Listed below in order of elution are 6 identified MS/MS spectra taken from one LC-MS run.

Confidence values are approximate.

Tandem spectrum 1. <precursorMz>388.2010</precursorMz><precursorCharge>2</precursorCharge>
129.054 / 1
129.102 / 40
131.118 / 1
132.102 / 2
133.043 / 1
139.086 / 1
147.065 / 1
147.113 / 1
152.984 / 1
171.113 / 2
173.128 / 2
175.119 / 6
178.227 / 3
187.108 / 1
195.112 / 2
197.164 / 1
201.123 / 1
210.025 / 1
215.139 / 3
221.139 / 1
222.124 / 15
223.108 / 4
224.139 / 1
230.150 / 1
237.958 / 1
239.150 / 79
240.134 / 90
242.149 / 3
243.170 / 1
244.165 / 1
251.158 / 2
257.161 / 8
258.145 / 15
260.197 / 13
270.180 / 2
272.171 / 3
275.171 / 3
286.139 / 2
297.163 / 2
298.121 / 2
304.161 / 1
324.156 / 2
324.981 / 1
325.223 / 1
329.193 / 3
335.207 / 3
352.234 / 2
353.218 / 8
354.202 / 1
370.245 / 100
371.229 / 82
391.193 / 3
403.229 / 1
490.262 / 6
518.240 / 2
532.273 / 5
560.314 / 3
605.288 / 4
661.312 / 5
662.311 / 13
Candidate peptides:
- LGDVSER [probable]
Matched peaks:
m/z 171.113: b2
m/z 175.119: y1
m/z 258.145: a3
m/z 286.139: b3
m/z 304.161: y2
m/z 391.193: y3
m/z 490.262: y4
m/z 605.288: y5
m/z 662.311: y6

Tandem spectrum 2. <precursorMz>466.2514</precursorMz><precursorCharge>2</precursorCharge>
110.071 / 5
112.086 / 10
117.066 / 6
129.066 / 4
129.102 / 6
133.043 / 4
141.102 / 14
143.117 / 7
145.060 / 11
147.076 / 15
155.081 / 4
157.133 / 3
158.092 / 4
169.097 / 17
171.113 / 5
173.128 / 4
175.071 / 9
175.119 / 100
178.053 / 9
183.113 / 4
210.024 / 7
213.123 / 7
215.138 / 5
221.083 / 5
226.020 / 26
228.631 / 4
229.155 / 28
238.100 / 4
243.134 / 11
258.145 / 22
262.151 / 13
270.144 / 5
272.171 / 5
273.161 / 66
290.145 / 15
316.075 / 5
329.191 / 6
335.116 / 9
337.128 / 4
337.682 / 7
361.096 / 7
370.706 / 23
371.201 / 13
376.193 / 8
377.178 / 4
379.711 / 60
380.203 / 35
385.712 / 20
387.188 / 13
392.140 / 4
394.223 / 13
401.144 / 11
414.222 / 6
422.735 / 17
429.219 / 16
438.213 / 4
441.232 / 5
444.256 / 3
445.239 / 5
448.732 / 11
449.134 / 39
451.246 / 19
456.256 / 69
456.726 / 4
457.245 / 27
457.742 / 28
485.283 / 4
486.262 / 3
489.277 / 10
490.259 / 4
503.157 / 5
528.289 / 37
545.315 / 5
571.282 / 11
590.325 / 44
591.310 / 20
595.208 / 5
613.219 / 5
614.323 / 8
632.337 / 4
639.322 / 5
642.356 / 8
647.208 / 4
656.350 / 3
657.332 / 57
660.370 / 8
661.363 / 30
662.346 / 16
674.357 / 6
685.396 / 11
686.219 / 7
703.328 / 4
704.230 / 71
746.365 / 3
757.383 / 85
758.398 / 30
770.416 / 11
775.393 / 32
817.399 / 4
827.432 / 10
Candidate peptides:
- SGLEVRDR [secure]
Matched peaks:
m/z 112.086: Imm-R-NH3
m/z 117.066: a2
m/z 145.060: b2
m/z 158.092: y1-NH3
m/z 175.119: y1
m/z 258.145: b3
m/z 273.161: y4^2+
m/z 290.145: y2
m/z 337.682: y5^2+
m/z 371.201: int VRD
m/z 385.712: y6-NH3^2+
m/z 387.188: b4
m/z 394.223: y6^2+
m/z 414.222: y7-NH3^2+
m/z 422.735: y7^2+
m/z 429.219: y3-NH3
m/z 457.245: p-H2O^2+
m/z 457.742: p-NH3^2+
m/z 528.289: y4-NH3
m/z 545.315: y4
m/z 642.356: b6
m/z 656.350: y5-H2O
m/z 657.332: y5-NH3
m/z 674.357: y5
m/z 757.383: b7
m/z 770.416: y6-NH3
m/z 827.432: y7-NH3

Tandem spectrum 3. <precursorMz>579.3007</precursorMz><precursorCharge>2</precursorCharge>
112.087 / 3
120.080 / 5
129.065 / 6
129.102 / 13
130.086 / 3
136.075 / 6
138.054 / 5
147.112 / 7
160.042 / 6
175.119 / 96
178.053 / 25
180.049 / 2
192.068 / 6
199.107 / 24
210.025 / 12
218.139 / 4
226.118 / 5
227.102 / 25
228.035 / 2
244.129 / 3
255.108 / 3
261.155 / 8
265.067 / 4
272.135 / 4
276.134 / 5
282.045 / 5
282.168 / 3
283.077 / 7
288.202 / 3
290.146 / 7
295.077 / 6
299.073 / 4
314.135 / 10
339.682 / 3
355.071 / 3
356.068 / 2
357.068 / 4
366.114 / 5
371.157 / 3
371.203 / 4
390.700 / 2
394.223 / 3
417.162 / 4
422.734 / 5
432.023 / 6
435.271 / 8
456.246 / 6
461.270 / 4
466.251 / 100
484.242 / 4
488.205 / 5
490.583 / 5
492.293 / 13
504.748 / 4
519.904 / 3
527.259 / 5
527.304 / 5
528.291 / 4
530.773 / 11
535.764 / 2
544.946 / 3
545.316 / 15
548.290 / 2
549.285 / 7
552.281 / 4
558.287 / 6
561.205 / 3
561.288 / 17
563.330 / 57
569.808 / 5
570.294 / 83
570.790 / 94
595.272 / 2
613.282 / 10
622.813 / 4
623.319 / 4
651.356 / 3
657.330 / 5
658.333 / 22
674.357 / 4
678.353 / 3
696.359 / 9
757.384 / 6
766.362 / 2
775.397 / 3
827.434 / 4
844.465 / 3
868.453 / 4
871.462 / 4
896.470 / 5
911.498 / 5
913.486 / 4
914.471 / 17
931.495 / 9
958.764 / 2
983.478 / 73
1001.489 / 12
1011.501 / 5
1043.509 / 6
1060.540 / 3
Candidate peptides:
- PESGLEVRDR [secure]
Matched peaks:
m/z 112.087: Imm-R-NH3
m/z 175.119: y1
m/z 199.107: a2
m/z 227.102: b2
m/z 272.135: y2-H2O
m/z 290.146: y2
m/z 314.135: b3
m/z 371.157: b4
m/z 371.203: int VRD
m/z 394.223: y6^2+
m/z 422.734: y7^2+
m/z 456.246: a5
m/z 466.251: y8^2+
m/z 484.242: b5
m/z 527.304: y4-H2O
m/z 528.291: y4-NH3
m/z 530.773: y9^2+
m/z 545.316: y4
m/z 570.294: p-H2O^2+
m/z 570.790: p-NH3^2+
m/z 595.272: b6-H2O
m/z 613.282: b6
m/z 657.330: y5-NH3
m/z 674.357: y5
m/z 827.434: y7-NH3
m/z 844.465: y7
m/z 868.453: b8
m/z 913.486: y8-H2O
m/z 914.471: y8-NH3
m/z 931.495: y8
m/z 983.478: b9
m/z 1043.509: y9-NH3
m/z 1060.540: y9

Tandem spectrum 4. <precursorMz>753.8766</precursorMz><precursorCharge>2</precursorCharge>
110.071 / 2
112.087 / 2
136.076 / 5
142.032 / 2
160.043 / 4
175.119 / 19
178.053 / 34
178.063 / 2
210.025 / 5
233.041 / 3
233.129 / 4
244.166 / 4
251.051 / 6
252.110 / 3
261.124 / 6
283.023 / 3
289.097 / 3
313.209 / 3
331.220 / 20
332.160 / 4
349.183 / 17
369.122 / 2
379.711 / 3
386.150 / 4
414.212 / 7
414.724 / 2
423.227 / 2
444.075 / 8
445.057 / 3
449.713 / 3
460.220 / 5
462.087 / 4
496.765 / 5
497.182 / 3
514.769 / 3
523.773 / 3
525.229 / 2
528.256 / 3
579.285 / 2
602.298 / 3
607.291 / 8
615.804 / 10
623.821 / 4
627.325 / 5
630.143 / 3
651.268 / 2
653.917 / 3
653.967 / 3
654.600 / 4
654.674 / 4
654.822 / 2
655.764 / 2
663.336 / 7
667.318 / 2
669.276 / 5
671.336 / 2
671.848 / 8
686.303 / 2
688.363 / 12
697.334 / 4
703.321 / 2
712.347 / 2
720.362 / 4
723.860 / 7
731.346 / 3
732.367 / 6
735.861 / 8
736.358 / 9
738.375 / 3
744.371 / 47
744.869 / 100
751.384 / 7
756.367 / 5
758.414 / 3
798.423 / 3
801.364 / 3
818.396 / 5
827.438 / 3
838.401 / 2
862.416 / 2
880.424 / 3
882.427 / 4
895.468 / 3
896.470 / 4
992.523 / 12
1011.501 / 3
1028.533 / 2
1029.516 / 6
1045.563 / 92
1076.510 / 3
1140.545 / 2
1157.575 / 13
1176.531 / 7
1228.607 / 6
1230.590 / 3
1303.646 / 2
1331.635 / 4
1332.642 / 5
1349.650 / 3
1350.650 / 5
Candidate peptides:
- LYHNVEGFTDRR [secure]
Matched peaks:
m/z 110.071: Imm-H
m/z 112.087: Imm-R-NH3
m/z 136.076: Imm-Y
m/z 175.119: y1
m/z 313.209: y2-H2O
m/z 331.220: y2
m/z 414.212: b3
m/z 528.256: b4
m/z 607.291: y10-NH3^2+
m/z 615.804: y10^2+
m/z 627.325: b5
m/z 697.334: y11^2+
m/z 744.869: p-H2O^2+
m/z 751.384: y6
m/z 756.367: b6
m/z 862.416: y7-H2O
m/z 880.424: y7
m/z 1076.510: y9-NH3
m/z 1176.531: b10
m/z 1230.590: y10
m/z 1332.642: b11

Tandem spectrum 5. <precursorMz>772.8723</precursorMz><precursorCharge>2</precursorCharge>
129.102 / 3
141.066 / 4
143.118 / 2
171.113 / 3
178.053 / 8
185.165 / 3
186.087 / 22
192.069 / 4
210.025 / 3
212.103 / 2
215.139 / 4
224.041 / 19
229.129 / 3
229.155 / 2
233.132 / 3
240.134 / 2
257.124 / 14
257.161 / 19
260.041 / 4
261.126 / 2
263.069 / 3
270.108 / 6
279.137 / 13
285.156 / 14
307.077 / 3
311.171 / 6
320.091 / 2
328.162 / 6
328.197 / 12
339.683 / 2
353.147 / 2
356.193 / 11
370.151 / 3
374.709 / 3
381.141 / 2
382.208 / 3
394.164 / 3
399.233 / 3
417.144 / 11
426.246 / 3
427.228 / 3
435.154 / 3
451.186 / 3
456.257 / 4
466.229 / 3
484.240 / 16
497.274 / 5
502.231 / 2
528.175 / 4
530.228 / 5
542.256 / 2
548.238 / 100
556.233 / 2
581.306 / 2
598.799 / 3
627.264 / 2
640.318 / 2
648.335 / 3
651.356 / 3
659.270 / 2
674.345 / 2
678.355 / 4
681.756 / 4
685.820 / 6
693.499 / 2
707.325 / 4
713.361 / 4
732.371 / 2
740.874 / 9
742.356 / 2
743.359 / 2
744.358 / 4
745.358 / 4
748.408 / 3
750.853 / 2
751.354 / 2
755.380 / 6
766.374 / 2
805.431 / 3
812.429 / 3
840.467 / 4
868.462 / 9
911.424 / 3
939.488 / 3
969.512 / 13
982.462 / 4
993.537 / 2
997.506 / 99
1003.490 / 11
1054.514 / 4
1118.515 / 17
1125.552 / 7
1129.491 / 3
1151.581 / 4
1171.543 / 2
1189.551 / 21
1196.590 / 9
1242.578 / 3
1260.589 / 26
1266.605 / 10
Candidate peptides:
- GGAVAADGRIEPGDM(ox)L [secure]
Matched peaks:
m/z 143.118: int AV-CO
m/z 171.113: int AV
m/z 186.087: b3
m/z 215.139: y2-CH4SO
m/z 257.161: a4
m/z 261.126: y2-H2O
m/z 263.069: int DM(ox)
m/z 270.108: int PGD
m/z 279.137: y2
m/z 285.156: b4
m/z 320.091: int GDM(ox)
m/z 328.197: a5
m/z 356.193: b5
m/z 394.164: y3
m/z 399.233: a6
m/z 417.144: int PGDM(ox)
m/z 427.228: b6
m/z 451.186: y4
m/z 456.257: int GRIE
m/z 484.240: y5-CH4SO
m/z 530.228: y5-H2O
m/z 542.256: b7
m/z 548.238: y5
m/z 659.270: y6-H2O
m/z 707.325: b15^2+
m/z 740.874: p-CH4SO^2+
m/z 744.358: y15^2+
m/z 755.380: b9
m/z 840.467: a10
m/z 868.462: b10
m/z 939.488: y9-CH4SO
m/z 969.512: a11
m/z 997.506: b11
m/z 1003.490: y9
m/z 1054.514: y10-CH4SO
m/z 1118.515: y10
m/z 1125.552: y11-CH4SO
m/z 1151.581: b13
m/z 1171.543: y11-H2O
m/z 1189.551: y11
m/z 1196.590: y12-CH4SO
m/z 1242.578: y12-H2O
m/z 1260.589: y12
m/z 1266.605: b14

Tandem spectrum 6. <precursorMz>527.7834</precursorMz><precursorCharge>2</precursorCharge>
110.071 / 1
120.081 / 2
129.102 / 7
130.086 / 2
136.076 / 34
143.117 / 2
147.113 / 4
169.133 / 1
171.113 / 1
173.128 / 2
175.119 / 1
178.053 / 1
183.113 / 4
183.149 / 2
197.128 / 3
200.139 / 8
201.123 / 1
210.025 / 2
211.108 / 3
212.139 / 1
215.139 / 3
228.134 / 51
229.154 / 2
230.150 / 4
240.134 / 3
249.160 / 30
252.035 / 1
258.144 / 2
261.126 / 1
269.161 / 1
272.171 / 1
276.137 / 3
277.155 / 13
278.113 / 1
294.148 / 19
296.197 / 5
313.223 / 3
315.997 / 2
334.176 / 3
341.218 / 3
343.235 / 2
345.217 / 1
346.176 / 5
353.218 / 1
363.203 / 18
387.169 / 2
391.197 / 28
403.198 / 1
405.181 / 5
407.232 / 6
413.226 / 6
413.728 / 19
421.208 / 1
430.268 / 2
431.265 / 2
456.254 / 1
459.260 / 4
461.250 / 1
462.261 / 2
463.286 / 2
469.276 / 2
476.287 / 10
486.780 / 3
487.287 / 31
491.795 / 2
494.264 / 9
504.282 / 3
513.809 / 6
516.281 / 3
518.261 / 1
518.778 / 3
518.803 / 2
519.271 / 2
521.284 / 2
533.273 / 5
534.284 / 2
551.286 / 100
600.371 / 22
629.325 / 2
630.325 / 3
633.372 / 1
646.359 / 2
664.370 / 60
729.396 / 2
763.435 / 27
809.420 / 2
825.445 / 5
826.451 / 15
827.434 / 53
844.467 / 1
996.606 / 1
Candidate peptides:
- GGIYIGSIM(ox)K [secure]
Matched peaks:
m/z 129.102: y1-H2O
m/z 130.086: y1-NH3
m/z 136.076: Imm-Y
m/z 143.117: int GI-CO
m/z 147.113: y1
m/z 171.113: int GI
m/z 173.128: int SI-CO
m/z 183.113: int SI-H2O
m/z 200.139: a3
m/z 201.123: int SI
m/z 228.134: b3
m/z 230.150: y2-CH4SO
m/z 240.134: int IGS-H2O
m/z 249.160: int IY-CO
m/z 258.144: int IGS
m/z 261.126: int IM(ox)
m/z 276.137: y2-H2O
m/z 277.155: int IY
m/z 294.148: y2
m/z 334.176: int GIY
m/z 343.235: y3-CH4SO
m/z 363.203: a4
m/z 391.197: b4
m/z 405.181: int GSIM(ox)
m/z 407.232: y3
m/z 421.208: int YIGS
m/z 430.268: y4-CH4SO
m/z 476.287: a5
m/z 487.287: y5-CH4SO
m/z 494.264: y4
m/z 504.282: b5
m/z 518.778: p-H2O^2+
m/z 519.271: p-NH3^2+
m/z 533.273: y5-H2O
m/z 551.286: y5
m/z 600.371: y6-CH4SO
m/z 630.325: b7-H2O
m/z 646.359: y6-H2O
m/z 664.370: y6
m/z 763.435: y7-CH4SO
m/z 809.420: y7-H2O
m/z 827.434: y7

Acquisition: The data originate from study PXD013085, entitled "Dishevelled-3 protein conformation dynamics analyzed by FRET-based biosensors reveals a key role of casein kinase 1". Species of origin: Homo sapiens. The sample: strain: HEK293; material: immunoprecipitated FLAG-DVL3 gel band from cells; genotype: FLAG-DVL3 overexpression; extract: in-gel trypsin/chymotrypsin digest, unenriched; method: nanoLC-MS/MS DDA HCD, 65 min gradient. The peptides come from proteins digested with trypsin. Tandem mass spectra were obtained by HCD.